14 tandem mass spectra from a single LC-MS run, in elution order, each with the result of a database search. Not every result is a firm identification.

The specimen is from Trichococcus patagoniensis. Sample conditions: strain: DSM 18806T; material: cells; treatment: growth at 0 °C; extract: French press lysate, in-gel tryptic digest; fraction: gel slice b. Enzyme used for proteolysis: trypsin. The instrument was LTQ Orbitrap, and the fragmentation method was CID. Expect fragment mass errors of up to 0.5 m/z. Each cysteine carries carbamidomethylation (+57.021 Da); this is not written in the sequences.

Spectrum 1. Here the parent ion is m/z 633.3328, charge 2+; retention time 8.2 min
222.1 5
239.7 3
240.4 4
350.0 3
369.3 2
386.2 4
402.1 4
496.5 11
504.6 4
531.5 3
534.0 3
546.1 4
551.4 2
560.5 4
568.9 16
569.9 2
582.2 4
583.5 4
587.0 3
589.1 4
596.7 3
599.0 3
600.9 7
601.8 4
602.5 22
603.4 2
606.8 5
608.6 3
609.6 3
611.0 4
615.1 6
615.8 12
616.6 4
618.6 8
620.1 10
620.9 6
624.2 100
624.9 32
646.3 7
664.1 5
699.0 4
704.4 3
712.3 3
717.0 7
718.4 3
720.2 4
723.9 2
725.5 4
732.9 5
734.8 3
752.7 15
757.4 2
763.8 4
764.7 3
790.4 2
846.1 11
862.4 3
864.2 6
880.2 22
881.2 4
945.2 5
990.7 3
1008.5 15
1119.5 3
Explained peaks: y_3 at 402.1; y_5 at 602.5; y_7 at 880.2; y_8 at 1008.5; y_9^2 at 568.9; b_3 at 386.2; b_5 at 664.1; b_7 at 864.2; y_7-H2O at 862.4; b_5-H2O at 646.3; b_7-H2O at 846.1; b_8-H2O at 945.2; prec-H2O^2 at 624.2; y_5 M+1 at 603.4; y_7 M+1 at 881.2
Likeliest peptide: EKQYDAEVRK
How sure: very strong
Protein: Flotillin (C8U37_10422, A0A2T5INH4)

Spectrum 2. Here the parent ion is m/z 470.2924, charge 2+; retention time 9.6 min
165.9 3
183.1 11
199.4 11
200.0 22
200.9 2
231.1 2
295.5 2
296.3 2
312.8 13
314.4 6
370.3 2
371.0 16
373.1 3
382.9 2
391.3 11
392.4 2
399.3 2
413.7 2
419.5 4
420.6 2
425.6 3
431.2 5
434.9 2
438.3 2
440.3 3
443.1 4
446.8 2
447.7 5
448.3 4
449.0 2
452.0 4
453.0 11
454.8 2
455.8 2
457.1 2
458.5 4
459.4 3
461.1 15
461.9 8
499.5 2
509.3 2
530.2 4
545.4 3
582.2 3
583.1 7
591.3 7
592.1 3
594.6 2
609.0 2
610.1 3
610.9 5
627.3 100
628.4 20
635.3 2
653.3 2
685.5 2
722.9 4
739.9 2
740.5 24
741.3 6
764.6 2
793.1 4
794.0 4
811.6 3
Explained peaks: y_3 at 431.2; y_4 at 530.2; y_5 at 627.3; y_6 at 740.5; y_6^2 at 371.0; b_2 at 200.0; b_5 at 509.3; b_2-NH3 at 183.1; prec-H2O^2 at 461.1; y_5 M+1 at 628.4; y_6 M+1 at 741.3
Likeliest peptide: AQIPVRQK
How sure: very strong
Protein: 23S rRNA m(5)U-1939 methyltransferase (C8U37_10689, A0A2T5IMB5)

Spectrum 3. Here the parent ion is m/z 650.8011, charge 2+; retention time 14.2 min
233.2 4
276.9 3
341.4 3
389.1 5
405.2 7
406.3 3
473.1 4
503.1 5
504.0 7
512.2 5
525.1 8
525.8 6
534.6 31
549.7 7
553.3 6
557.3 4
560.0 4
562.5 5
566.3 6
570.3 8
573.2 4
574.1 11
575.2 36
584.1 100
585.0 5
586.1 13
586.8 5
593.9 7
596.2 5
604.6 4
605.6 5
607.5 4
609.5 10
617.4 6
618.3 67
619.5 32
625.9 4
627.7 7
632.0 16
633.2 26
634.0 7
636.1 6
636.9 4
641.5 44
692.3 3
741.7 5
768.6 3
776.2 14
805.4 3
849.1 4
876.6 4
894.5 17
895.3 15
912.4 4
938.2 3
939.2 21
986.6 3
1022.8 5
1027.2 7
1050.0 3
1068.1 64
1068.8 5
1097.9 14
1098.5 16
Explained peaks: y_2 at 233.2; y_4 at 525.1; y_8 at 912.4; y_9 at 1027.2; y_10 at 1098.5; b_4 at 389.1; b_6 at 574.1; b_8 at 776.2; b_9 at 939.2; b_10 at 1068.1; b_10^2 at 534.6; b_11^2 at 584.1; prec-H2O^2 at 641.5
Likeliest peptide: TTADGKTTYEVD
How sure: very strong
Protein: Type IV pilus assembly protein PilA (C8U37_102107, A0A2T5IQA4)

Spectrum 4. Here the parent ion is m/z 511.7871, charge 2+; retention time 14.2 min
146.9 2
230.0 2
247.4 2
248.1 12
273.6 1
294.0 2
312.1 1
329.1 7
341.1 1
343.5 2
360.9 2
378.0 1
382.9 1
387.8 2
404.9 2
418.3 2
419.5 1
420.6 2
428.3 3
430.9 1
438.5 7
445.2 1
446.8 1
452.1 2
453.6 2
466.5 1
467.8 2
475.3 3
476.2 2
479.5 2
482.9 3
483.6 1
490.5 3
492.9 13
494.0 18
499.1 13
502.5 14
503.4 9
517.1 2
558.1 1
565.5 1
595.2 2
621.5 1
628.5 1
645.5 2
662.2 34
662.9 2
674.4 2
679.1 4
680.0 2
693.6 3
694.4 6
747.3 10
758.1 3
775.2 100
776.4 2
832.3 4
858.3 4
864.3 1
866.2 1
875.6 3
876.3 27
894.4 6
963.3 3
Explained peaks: y_1 at 146.9; y_2 at 248.1; y_6 at 694.4; b_3 at 329.1; b_4 at 428.3; b_5 at 499.1; b_6 at 662.2; b_7 at 775.2; b_8 at 876.3; b_8-H2O at 858.3; a_7 at 747.3; prec-H2O^2 at 502.5
Likeliest peptide: RGDVAYITK
How sure: very strong
Protein: Mannose-1-phosphate guanylyltransferase (C8U37_10250, A0A2T5IQ47)

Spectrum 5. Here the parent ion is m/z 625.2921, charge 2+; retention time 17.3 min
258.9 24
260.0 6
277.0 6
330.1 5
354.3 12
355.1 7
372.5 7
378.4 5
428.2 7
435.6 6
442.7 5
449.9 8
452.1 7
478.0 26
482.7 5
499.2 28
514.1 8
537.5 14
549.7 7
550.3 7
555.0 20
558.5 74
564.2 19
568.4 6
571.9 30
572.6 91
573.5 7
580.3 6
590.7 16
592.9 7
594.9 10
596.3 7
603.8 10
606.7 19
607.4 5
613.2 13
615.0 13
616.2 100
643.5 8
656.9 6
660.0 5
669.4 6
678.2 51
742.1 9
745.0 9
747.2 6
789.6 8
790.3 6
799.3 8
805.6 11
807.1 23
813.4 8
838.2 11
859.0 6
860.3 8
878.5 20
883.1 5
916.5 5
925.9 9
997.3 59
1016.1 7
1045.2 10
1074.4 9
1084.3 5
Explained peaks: y_4 at 452.1; y_6 at 678.2; y_7 at 807.1; y_8 at 878.5; b_6 at 571.9; b_10 at 997.3; b_10^2 at 499.2; b_11^2 at 572.6; y_8-H2O at 860.3; b_6-NH3 at 555.0; prec-H2O^2 at 616.2
Likeliest peptide: AGNEAEPEKAFS
How sure: very strong
Protein: Flotillin (C8U37_10422, A0A2T5INH4)

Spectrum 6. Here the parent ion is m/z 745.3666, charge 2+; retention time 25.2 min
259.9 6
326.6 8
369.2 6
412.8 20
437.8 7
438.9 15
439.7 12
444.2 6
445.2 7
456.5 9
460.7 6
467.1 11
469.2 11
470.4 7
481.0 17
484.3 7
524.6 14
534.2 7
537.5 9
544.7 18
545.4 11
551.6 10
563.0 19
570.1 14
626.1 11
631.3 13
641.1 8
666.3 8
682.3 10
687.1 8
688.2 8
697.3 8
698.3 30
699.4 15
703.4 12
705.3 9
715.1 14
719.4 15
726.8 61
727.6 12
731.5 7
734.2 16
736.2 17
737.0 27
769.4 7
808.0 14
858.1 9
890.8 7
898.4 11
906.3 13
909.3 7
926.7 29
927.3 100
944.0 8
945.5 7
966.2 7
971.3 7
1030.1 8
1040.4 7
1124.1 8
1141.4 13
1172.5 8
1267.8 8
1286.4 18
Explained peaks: y_6 at 682.3; y_9 at 927.3; y_10 at 1040.4; y_11 at 1141.4; b_5 at 563.0; b_12 at 1286.4; y_9-H2O at 909.3; prec-H2O^2 at 736.2
Likeliest peptide: GYQTIGTSSDYLGK
How sure: strong
Protein: N-acetylmuramoyl-L-alanine amidase (C8U37_102149, A0A2T5IQF5)

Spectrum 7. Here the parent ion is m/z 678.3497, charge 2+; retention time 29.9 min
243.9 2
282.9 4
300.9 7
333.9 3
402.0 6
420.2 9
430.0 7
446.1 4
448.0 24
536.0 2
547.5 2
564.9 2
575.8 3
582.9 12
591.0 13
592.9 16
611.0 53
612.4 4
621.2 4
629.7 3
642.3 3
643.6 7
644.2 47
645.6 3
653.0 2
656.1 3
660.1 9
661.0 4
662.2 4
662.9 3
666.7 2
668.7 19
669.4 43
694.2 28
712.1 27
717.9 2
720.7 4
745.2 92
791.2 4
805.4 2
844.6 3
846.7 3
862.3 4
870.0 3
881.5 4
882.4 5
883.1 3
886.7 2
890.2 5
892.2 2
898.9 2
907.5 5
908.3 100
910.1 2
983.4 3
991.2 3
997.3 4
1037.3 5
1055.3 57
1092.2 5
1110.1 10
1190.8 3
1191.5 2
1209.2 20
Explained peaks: y_4 at 446.1; y_6 at 644.2; y_7 at 745.2; y_8 at 908.3; y_9 at 1055.3; y_11^2 at 621.2; b_4 at 300.9; b_5 at 448.0; b_6 at 611.0; b_7 at 712.1; b_10 at 997.3; b_12 at 1209.2; y_8-H2O at 890.2; y_9-H2O at 1037.3; b_4-H2O at 282.9; b_5-H2O at 430.0; b_7-H2O at 694.2; b_8-H2O at 791.2; b_9-H2O at 892.2; b_11-H2O at 1092.2; y_10^2 or b_6-H2O at 592.9; prec-H2O^2 at 669.4
Likeliest peptide: GGGEFYTPTSIVK
How sure: very strong
Protein: site-specific DNA-methyltransferase (adenine-specific) (C8U37_10867, A0A2T5IL33)

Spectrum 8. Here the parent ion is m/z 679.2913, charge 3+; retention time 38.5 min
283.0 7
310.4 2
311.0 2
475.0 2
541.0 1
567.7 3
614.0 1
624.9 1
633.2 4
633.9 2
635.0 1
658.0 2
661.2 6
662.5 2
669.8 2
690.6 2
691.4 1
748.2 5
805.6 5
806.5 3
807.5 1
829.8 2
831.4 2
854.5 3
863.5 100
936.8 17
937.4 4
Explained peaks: y_9^2 at 567.7; y_10^2 at 633.2; y_12^2 at 748.2; y_14^2 at 863.5; y_14-H2O^2 at 854.5; y_15^2 or b_15-H2O^2 at 936.8
Likeliest peptide: YFDDDDMWNRAEAM(ox)LK
How sure: moderate
Alternative assignments: YFDDDDM(ox)WNRAEAMLK (very weak)
The fragments leave the site open.
Protein: Threonine--tRNA ligase (thrS, A0A2T5IQX5)

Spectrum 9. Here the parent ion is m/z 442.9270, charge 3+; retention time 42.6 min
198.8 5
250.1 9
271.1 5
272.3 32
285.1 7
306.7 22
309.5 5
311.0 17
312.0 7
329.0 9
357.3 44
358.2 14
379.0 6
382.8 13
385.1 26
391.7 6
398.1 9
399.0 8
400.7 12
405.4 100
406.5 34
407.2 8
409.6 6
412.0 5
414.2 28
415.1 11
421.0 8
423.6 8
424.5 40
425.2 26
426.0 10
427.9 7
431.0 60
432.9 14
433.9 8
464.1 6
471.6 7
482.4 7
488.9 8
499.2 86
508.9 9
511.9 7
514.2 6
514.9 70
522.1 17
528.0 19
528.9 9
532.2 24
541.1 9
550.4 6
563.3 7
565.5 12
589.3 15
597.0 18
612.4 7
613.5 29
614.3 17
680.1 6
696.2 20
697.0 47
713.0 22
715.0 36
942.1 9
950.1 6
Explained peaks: y_2 at 272.3; y_3 at 385.1; y_4 at 499.2; y_4^2 at 250.1; y_5 at 612.4; y_5^2 at 306.7; y_6^2 at 357.3; y_10^2 at 541.1; b_6 at 614.3; b_9^2 at 471.6; b_10^2 at 528.0
Likeliest peptide: MNLGVVTLNIPR
How sure: very strong
Protein: Ribonucleoside-triphosphate reductase class III catalytic subunit (C8U37_11194, A0A2T5IJN1)

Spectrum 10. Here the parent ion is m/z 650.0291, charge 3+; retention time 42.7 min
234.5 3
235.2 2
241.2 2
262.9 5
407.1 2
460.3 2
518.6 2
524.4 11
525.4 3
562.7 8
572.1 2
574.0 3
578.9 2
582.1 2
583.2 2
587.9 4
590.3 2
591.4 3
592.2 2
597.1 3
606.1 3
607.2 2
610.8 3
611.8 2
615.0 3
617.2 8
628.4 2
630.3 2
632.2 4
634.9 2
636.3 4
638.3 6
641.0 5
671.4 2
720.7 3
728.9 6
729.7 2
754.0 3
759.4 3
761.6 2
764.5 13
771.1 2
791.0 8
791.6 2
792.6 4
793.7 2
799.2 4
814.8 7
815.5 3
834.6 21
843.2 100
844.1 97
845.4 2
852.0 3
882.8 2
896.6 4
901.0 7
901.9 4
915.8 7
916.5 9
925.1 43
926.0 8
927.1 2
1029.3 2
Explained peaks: y_3 at 407.1; y_8^2 at 460.3; y_9^2 at 524.4; y_12^2 at 728.9; y_13^2 at 764.5; y_14^2 at 814.8; y_15^2 at 843.2; y_16^2 at 925.1; y_16^3 at 617.2; b_2 at 262.9; b_9 at 1029.3; b_12^2 at 671.4; y_15-H2O^2 or y_15-NH3^2 at 834.6
Likeliest peptide: VYGTAFFDKKALAEFIK
How sure: very strong
Protein: Threonine--tRNA ligase (thrS, A0A2T5IQX5)

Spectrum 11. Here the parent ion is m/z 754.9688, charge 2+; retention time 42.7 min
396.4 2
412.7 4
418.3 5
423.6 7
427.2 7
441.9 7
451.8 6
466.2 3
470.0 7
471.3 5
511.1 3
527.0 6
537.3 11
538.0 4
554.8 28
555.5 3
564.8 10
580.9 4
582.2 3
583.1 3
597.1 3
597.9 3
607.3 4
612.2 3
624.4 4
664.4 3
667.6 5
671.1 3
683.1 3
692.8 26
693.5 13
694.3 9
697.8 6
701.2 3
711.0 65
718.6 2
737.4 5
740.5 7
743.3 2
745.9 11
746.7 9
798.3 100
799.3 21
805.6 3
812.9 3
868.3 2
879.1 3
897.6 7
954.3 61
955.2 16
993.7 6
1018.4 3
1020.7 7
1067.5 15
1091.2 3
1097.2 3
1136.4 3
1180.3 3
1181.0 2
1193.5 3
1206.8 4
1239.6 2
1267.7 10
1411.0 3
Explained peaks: y_7 at 701.2; y_8 at 798.3; y_10 at 954.3; y_11 at 1067.5; y_13 at 1267.7; b_6 at 612.2; b_7 at 711.0; b_10 at 1020.7; b_5-H2O at 537.3; prec-H2O^2 at 745.9; y_8 M+1 at 799.3; y_10 M+1 at 955.2
Likeliest peptide: LQSLLGVPVIATAAR
How sure: very strong
Protein: Ferrous iron transport protein B (C8U37_10876, A0A2T5IL21)

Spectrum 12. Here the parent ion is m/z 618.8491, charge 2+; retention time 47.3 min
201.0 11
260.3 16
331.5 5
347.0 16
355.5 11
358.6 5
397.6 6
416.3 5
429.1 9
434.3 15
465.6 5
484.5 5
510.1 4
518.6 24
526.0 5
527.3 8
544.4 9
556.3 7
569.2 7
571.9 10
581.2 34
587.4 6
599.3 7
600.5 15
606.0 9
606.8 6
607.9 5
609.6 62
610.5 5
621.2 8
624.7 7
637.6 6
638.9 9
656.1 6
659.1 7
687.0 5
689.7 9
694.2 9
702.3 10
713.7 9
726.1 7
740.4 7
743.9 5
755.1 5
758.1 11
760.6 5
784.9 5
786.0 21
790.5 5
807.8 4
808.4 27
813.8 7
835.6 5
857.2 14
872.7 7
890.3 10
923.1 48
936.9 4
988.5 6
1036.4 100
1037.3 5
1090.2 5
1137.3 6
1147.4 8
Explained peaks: y_2 at 260.3; y_3 at 347.0; y_4 at 434.3; y_5 at 581.2; y_6 at 694.2; y_7 at 808.4; y_8 at 923.1; y_9 at 1036.4; y_9^2 at 518.6; y_10 at 1137.3; y_10^2 at 569.2; b_2 at 201.0; b_4 at 429.1; b_6 at 656.1; b_8 at 890.3; b_5-NH3 at 526.0; prec-H2O^2 at 609.6; y_9 M+1 at 1037.3
Likeliest peptide: VTLDNLFSSLK
How sure: very strong
Protein: Translation initiation factor IF-2 (infB, A0A2T5IKA0)

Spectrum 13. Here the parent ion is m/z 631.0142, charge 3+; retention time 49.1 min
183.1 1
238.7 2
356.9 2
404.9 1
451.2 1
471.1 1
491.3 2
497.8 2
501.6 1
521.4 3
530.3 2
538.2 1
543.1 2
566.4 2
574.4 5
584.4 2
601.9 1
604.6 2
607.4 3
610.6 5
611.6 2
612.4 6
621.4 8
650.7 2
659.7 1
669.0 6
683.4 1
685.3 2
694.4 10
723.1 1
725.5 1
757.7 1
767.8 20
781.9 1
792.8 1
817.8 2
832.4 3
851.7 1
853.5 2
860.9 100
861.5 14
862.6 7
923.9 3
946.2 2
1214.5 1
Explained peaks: y_12^2 at 650.7; y_13^2 at 694.4; y_14^2 at 767.8; y_15^2 at 832.4; y_16^2 at 860.9; y_16^3 at 574.4
Likeliest peptide: AVGEFSSDNVLDKVLGLK
How sure: strong
Protein: V/A-type H+-transporting ATPase subunit I (C8U37_101249, A0A2T5IRF8)

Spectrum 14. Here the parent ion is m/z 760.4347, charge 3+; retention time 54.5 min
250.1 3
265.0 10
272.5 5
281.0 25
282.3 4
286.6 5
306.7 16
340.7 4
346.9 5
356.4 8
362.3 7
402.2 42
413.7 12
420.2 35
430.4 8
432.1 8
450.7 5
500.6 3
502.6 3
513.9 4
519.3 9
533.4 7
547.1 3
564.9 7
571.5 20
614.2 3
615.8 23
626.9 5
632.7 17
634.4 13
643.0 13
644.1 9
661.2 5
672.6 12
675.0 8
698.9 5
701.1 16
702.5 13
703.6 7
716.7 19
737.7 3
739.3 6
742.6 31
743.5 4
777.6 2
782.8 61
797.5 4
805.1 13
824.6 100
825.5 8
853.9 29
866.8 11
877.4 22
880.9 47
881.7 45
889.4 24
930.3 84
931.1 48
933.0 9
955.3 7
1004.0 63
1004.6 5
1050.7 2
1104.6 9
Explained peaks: y_6 at 634.4; y_9 at 1004.6; y_15^2 at 824.6; y_16^2 at 880.9; y_17^2 at 930.3; y_18^2 at 1004.0; b_5 at 420.2; b_6 at 519.3; b_14^2 at 702.5; b_17^2 at 866.8; b_5-H2O at 402.2
Likeliest peptide: GGGTFVIPVFQTAKELSLLSSK
How sure: strong
Protein: Flotillin (C8U37_10422, A0A2T5INH4)